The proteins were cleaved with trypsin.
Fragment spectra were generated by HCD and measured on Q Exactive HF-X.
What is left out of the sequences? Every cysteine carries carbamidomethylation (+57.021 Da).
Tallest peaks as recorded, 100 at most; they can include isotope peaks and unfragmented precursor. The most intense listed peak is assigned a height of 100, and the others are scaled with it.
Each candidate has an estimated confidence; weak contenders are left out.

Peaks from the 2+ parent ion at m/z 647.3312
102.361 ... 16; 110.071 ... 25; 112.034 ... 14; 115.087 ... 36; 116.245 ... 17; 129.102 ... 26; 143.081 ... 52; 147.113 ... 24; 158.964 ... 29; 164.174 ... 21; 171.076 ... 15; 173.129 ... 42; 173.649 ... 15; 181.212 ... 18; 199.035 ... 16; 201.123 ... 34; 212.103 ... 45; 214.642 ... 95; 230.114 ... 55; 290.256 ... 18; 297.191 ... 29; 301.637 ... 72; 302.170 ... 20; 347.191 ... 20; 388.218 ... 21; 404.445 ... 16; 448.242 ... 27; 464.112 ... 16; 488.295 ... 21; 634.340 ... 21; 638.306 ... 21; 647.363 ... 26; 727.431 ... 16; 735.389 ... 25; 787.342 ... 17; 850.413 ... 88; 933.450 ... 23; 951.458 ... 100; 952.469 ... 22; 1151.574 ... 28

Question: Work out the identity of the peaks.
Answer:
115.087 a2
129.102 y1-18
143.081 b2
147.113 y1
173.129 internal-SL-28
201.123 internal-SL
212.103 b3-18
230.114 b3
302.170 internal-SLT
347.191 y3
448.242 y4
634.340 y6
735.389 y7
850.413 y8
933.450 y9-18
951.458 y9
952.469 y9+i
1151.574 y11

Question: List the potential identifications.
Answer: AASLTN(+0.98)TSVTAEK
Posterior probability: 99%

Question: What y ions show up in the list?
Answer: y1, y3, y4, y6, y7, y8, y9 and y11.

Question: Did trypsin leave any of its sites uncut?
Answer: None.